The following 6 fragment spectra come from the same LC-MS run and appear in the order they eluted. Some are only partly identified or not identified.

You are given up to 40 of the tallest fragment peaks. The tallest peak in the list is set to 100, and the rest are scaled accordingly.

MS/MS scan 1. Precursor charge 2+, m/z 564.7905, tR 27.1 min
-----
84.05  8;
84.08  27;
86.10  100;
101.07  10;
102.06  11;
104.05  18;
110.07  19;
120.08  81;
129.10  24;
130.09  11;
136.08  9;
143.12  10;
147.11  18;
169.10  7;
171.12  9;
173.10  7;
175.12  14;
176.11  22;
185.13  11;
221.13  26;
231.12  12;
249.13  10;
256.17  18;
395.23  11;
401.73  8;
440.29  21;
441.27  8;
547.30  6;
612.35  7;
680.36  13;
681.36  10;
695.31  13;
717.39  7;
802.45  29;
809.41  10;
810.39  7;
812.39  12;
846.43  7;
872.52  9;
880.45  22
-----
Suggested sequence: FTAEGEVTFK
Confidence: high
Annotation:
m/z 147.11: y1
m/z 395.23: y3
m/z 680.36: y6
m/z 809.41: y7
m/z 880.45: y8
m/z 249.13: b2
m/z 129.10: y1-H2O
m/z 130.09: y1-NH3
m/z 231.12: b2-H2O
m/z 221.13: a2
m/z 84.05: immonium E-H2O
m/z 84.08: immonium K-NH3
m/z 102.06: immonium E
m/z 120.08: immonium F

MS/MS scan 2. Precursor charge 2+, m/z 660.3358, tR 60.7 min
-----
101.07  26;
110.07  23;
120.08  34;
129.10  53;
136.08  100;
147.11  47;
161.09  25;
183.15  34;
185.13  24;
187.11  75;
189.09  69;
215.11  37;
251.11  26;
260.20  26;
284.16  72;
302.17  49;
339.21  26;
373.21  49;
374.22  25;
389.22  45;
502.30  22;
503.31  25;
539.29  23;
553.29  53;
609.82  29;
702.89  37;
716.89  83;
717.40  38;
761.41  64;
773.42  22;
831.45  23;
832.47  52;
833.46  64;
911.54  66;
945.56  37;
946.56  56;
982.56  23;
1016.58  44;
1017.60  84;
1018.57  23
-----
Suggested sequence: none found

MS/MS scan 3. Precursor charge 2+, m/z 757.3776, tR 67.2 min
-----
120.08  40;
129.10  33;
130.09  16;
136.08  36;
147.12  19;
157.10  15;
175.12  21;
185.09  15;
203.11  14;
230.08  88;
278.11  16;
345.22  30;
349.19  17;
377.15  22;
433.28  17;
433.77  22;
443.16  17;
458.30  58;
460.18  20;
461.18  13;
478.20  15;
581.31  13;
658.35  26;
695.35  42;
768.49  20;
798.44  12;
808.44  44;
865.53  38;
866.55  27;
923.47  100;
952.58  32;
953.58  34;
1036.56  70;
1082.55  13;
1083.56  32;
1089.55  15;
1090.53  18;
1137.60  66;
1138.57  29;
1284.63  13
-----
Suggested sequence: DNFTLDINTAYAR
Confidence: high
Annotation:
m/z 175.12: y1
m/z 581.31: y5
m/z 695.35: y6
m/z 808.44: y7
m/z 923.47: y8
m/z 1036.56: y9
m/z 1137.60: y10
m/z 230.08: b2
m/z 377.15: b3
m/z 478.20: b4
m/z 460.18: b4-H2O
m/z 461.18: b4-NH3
m/z 120.08: immonium F
m/z 136.08: immonium Y

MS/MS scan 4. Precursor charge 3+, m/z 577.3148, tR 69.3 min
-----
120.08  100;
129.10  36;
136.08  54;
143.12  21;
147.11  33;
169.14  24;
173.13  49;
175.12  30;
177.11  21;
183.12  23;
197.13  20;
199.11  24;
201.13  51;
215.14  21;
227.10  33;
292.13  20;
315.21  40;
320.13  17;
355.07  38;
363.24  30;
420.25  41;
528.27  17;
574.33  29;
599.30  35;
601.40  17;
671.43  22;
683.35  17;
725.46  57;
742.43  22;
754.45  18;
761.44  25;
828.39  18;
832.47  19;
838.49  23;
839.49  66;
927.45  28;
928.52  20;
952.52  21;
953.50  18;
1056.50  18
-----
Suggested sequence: HFSGVALGEAC[+57.0215]TIVLR
Confidence: fairly high
Annotation:
m/z 175.12: y1
m/z 601.40: y5
m/z 761.44: y6
m/z 832.47: y7
m/z 528.27: b5
m/z 599.30: b6
m/z 120.08: immonium F

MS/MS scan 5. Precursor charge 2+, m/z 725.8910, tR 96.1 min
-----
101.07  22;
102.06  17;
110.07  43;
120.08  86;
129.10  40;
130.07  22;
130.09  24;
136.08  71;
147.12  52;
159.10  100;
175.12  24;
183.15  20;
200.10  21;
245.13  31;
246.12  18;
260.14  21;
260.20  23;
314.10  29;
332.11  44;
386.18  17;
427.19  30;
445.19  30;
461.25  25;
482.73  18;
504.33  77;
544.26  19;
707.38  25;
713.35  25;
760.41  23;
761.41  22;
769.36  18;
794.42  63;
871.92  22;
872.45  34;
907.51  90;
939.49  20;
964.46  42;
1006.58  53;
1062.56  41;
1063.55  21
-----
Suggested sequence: DDTLVLSFVGQTR
Confidence: high
Annotation:
m/z 175.12: y1
m/z 461.25: y4
m/z 707.38: y6
m/z 794.42: y7
m/z 907.51: y8
m/z 1006.58: y9
m/z 332.11: b3
m/z 445.19: b4
m/z 544.26: b5
m/z 314.10: b3-H2O
m/z 427.19: b4-H2O
m/z 101.07: immonium Q
m/z 120.08: immonium F

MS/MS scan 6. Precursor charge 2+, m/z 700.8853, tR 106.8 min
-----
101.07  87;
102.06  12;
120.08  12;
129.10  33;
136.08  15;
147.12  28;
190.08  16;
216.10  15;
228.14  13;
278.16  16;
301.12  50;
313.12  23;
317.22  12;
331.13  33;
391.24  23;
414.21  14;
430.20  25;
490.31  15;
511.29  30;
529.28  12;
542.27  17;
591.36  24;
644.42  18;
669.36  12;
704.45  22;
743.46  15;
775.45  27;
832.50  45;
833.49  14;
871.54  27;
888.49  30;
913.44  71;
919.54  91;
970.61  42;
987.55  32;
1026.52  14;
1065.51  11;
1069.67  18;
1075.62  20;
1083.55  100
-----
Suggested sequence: DGQIVLVDDWIK
Confidence: low
Annotation:
m/z 147.12: y1
m/z 888.49: y7
m/z 987.55: y8
m/z 301.12: b3
m/z 414.21: b4
m/z 129.10: y1-H2O
m/z 101.07: immonium Q

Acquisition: The sample material stems from Homo sapiens. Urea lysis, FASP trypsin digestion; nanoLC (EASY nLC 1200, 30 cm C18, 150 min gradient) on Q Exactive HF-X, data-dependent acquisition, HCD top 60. Sample conditions: strain: HK-2; material: cells. The proteins were cleaved with trypsin. Fragmentation | HCD.